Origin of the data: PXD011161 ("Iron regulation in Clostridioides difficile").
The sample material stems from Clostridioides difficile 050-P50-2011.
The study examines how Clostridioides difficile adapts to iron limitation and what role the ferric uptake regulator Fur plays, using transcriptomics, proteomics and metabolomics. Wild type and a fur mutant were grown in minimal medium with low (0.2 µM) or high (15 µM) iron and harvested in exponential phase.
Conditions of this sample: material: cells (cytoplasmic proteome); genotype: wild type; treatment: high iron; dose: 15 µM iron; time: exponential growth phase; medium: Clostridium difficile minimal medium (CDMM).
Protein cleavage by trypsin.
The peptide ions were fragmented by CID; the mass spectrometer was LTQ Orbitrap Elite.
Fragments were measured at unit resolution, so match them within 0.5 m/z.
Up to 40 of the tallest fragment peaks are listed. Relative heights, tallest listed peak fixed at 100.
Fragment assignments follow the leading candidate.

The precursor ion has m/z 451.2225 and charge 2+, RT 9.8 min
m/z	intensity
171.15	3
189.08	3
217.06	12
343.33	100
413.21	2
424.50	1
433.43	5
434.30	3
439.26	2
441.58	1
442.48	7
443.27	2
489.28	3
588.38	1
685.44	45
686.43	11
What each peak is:
- 489.28: y4
- 685.44: y6
- 343.33: y6++
- 217.06: b2
- 413.21: b4
- 189.08: a2
- 442.48: p-H2O++
- 686.43: y6 iso1
Leading candidate: TDPVNNNK (0.90)
Modifications: none
Molecular formula: C36H60N12O15
Theoretical neutral mass: 900.4301 Da
Error: +0.4 ppm
Matched intensity: 90%
Backbone bonds with an ion: 2 of 7
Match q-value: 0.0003
Measured neutral mass: 900.430 Da